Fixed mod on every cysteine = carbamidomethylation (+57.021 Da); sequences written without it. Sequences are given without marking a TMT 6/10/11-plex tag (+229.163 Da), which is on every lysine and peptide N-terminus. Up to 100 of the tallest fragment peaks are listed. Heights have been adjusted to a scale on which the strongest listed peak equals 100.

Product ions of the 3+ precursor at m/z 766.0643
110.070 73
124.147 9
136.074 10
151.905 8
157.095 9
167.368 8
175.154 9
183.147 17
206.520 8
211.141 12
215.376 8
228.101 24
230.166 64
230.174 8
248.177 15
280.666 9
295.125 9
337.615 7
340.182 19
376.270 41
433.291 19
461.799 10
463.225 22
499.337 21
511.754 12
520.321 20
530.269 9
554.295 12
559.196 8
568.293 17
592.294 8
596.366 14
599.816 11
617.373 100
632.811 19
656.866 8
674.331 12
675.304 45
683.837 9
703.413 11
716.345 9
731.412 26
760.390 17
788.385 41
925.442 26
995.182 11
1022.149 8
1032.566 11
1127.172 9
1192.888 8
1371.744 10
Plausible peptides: unidentified
Measured neutral mass: 2295.171 Da

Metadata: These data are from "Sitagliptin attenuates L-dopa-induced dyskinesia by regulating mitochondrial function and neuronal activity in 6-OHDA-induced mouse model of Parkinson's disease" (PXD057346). This one is from Mus musculus. Sample conditions: run type: fraction series; material: striatum; mixed conditions: vehicle + L-dopa and sitagliptin + L-dopa; fraction: fraction 09. The digesting enzyme was trypsin. MS instrument: Orbitrap Exploris 240 | fragmentation: HCD.